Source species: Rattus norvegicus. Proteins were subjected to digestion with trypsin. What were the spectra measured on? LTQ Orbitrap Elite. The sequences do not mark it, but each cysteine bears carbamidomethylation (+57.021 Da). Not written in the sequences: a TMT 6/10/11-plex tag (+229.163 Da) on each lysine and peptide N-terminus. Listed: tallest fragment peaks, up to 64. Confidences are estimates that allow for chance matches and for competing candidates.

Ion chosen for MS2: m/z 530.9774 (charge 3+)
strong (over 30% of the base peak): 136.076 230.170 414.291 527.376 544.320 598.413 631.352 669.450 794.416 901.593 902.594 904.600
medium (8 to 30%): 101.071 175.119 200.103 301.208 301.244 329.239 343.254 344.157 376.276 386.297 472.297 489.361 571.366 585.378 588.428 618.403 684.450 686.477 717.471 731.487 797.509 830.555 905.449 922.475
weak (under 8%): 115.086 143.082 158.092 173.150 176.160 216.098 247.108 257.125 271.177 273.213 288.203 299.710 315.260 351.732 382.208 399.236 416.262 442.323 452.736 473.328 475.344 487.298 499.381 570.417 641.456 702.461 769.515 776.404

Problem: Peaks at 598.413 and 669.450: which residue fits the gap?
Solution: Peak-to-peak difference 71.037; matches alanine (A), residue mass 71.037.

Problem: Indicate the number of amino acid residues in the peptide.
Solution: Number of residues: 13.

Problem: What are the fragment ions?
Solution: 101.07 -> Imm-Q, 115.09 -> int AA-CO, 136.08 -> Imm-Y, 143.08 -> int AA, 158.09 -> y1-NH3, 175.12 -> y1, 200.10 -> int AQ, 216.10 -> int SGA, 230.17 -> whole tag, 257.13 -> int GAQ, 271.18 -> y2-NH3, 273.21 -> a1, 288.20 -> y2, 301.21 -> b1, 344.16 -> int SGAQ, 386.30 -> a2, 399.24 -> y3-NH3, 414.29 -> b2, 416.26 -> y3, 452.74 -> y8-H2O++, 487.30 -> y4, 499.38 -> a3, 527.38 -> b3, 544.32 -> y5, 570.42 -> a4, 598.41 -> b4, 631.35 -> y6, 641.46 -> a5, 669.45 -> b5, 769.52 -> a6, 776.40 -> y7-H2O, 794.42 -> y7, 797.51 -> b6, 905.45 -> y8-NH3, 922.48 -> y8

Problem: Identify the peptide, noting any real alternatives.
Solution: ALIAAQYSGAQIR, almost certain, 99%

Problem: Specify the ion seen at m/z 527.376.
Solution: Peak m/z 527.376 -> b3: the first 3 residues (ALI), charge 1+.

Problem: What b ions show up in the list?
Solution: b1, b2, b3, b4, b5 and b6.

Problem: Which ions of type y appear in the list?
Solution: y1, y2, y3, y4, y5, y6, y7 and y8.

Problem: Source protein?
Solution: Elongation factor 1-gamma (Eef1g, Q68FR6), residues 18 to 30; number of other genes with the same peptide: 1.